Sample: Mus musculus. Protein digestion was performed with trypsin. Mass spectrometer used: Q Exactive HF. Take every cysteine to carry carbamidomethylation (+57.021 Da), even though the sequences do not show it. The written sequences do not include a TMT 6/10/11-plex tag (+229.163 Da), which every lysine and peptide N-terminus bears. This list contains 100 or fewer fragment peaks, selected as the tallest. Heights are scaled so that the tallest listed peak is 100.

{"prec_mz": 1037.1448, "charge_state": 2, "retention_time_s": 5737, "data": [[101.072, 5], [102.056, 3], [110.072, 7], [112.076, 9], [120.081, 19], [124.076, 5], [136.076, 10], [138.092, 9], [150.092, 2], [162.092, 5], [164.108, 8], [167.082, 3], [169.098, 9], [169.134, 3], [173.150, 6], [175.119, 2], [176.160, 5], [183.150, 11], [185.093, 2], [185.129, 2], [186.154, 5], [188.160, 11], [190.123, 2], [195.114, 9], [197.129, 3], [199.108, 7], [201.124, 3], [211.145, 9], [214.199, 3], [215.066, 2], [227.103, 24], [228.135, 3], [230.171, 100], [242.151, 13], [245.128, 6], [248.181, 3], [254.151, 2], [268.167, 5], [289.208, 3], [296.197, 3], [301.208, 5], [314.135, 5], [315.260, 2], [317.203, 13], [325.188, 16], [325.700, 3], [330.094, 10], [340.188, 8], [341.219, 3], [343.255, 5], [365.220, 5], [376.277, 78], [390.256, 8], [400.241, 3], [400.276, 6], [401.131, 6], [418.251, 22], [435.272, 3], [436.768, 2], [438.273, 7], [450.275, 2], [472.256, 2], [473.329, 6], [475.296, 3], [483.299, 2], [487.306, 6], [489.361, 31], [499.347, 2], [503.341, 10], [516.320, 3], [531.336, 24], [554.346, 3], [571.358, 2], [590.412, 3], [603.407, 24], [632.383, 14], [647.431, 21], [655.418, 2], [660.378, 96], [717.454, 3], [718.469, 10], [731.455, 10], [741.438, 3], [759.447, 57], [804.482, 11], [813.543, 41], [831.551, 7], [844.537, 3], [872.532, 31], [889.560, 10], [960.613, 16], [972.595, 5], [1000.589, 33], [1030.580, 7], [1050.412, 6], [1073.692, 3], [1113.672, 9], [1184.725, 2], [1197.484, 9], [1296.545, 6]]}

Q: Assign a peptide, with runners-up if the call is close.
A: STLEVLQLFPINIK 99%

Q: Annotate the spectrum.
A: imm Q (101.072); imm E (102.056); imm F (120.081); internal PI-CO (183.150); internal PI (211.145); internal IN (228.135); cleaved tag (230.171); internal LQ (242.151); internal FP (245.128); a1 (289.208); b1 (317.203); internal PIN (325.188); internal VLQ (341.219); y1 (376.277); a2 (390.256); b2-H2O (400.241); b2 (418.251); internal PINI (438.273); internal FPIN (472.256); y2 (489.361); a3 (503.341); b3 (531.336); y3 (603.407); a4 (632.383); b4 (660.378); a5 (731.455); b5-H2O (741.438); b5 (759.447); y5 (813.543); a6 (844.537); b6 (872.532); y6 (960.613); a7 (972.595); b7 (1000.589); y7 (1073.692); b8 (1113.672); y8-NH3 (1184.725)